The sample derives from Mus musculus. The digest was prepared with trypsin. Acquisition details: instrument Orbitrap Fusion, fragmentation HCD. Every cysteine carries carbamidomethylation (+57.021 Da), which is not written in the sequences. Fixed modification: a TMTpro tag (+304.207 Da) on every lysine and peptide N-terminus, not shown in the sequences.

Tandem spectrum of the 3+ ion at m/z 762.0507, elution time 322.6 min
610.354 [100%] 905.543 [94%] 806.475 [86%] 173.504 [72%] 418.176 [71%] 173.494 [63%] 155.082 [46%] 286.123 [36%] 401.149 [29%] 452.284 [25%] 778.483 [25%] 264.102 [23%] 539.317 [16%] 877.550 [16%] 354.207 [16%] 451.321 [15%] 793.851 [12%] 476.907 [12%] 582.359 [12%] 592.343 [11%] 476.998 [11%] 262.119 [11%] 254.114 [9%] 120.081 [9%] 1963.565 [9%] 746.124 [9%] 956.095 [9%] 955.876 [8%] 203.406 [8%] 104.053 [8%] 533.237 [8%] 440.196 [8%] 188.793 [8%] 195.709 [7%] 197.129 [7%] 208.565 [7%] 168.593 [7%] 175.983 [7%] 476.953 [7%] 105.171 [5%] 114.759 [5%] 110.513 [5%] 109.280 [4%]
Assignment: FSAPVVPSSFNFGGPAPGMN
Estimated confidence: high
Competing matches: none close
Modifications: only the fixed ones
Formula: C99[13C]7H155N23[15N]2O29S
Error: -0.7 ppm
Matched intensity: 66%
Source protein: Importin-7 (Ipo7, Q9EPL8)
Residues: 1019-1038
Organism: Mus musculus
Precursor neutral mass: 2283.130 Da
Order taken from the database: P4-V5, P7-A16, P17-G18, M19-N20
Assigned peaks: imm M 104.053, imm F 120.081, internal GP 155.082, internal PV 197.129, internal FN 262.119, y2 264.102, internal PGM 286.123, y4-17 401.149, y4 418.176, b1 452.284, internal PSSFN 533.237, b2 539.317, a3 582.359, b3-18 592.343, b3 610.354, a5 778.483, b5 806.475, a6 877.550, b6 905.543